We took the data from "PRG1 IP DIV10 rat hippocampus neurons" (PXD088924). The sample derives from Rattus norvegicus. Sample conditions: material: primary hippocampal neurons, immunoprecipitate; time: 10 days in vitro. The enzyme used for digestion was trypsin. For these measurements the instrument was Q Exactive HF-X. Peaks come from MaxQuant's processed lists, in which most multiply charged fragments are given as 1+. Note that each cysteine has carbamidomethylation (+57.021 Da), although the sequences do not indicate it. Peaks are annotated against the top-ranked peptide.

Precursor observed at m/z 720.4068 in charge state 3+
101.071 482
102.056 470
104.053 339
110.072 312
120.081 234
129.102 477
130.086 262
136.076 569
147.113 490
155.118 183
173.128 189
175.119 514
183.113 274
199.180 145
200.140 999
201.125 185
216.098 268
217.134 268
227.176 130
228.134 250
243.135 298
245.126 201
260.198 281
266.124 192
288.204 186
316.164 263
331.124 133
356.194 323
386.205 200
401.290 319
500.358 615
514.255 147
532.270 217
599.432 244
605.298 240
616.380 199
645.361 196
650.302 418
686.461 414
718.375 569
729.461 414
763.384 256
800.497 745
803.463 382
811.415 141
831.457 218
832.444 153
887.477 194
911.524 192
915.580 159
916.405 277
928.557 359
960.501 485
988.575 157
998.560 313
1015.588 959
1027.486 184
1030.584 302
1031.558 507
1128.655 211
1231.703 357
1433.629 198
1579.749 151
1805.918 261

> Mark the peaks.
175.119 = y1 +R, 288.204 = y2 +I, 401.290 = y3 +I, 500.358 = y4 +V, 599.432 = y5 +V, 686.461 = y6 +S, 800.497 = y7 +N, 928.557 = y8 +Q, 1015.588 = y9 +S, 1128.655 = y10 +I, 605.298 = b5, 718.375 = b6 +I, 831.457 = b7 +L, 960.501 = b8 +E, 1031.558 = b9 +A, 911.524 = y8-NH3, 998.560 = y9-NH3, 803.463 = a7, 101.071 = Q immonium, 102.056 = E immonium, 120.081 = F immonium

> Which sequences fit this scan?
KFEAEILEAISQNSVVIIR - confident

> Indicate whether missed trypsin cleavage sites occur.
1, namely after K1.

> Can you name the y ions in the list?
y1, y2, y3, y4, y5, y6, y7, y8, y9 and y10.

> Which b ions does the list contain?
b5, b6, b7, b8 and b9.

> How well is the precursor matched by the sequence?
The calculated m/z equals 720.4072; accordingly, the error equals -0.6 ppm.